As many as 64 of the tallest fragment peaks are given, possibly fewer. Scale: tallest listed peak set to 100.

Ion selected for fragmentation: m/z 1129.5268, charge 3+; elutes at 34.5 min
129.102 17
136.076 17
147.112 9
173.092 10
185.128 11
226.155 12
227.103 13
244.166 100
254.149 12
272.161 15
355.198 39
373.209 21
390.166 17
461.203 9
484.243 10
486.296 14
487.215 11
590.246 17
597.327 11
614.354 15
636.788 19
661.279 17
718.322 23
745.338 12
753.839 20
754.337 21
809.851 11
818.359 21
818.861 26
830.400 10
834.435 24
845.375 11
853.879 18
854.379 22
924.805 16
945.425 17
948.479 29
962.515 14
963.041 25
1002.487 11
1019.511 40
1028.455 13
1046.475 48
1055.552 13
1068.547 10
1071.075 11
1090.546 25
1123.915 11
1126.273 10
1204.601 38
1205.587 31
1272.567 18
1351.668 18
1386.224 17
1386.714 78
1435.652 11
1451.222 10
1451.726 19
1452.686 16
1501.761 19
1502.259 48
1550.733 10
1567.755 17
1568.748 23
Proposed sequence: TAENANKTDTPEYAEAIDTFNAANGYQLEPK - 99%
PTMs: none | Mass error: -0.0 ppm | Bonds covered: 21 of 30 | Protein: ABC transporter related (Amuc_0996, B2UQT9) | Protein positions: 101-131 | Precursor neutral mass: 3385.559 Da | Order taken from the database: T1-A2, E3-A5, N6-T8, P11-E12, I17-T19, G25-Y26
Assigned peaks:
mz,ion
244.17,y2
1046.48,b10
1019.51,y9
355.20,y3-H2O
1204.60,y11
948.48,y8
818.86,b15(2+) 13C
1090.55,y10
834.44,y7
718.32,b13(2+)
854.38,b16(2+) 13C
754.34,b14(2+) 13C
373.21,y3
818.36,b15(2+)
753.84,b14(2+)
636.79,b12(2+)
1272.57,b12
1351.67,y12
853.88,b16(2+)
590.25,int PEYAE
945.43,b9
129.10,y1-H2O
390.17,int PEY
661.28,int PEYAEA
136.08,imm. Y
614.35,y5
486.30,y4
227.10,int PE
1028.46,b10-H2O
226.16,y2-H2O
1002.49,y9-NH3
809.85,b15-NH3(2+)
487.22,b5
185.13,int AI
845.38,b16-NH3(2+)
597.33,y5-NH3
173.09,b2
830.40,b8
461.20,int PEYA
147.11,y1

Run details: Biological source: Akkermansia muciniphila ATCC BAA-835. Sample conditions: strain: MucT (ATCC BAA-835); material: cells; medium: basal medium; treatment: vehicle control; time: 21 h. Digest: trypsin. Instrument: Orbitrap Exploris 480 (fragmentation by HCD).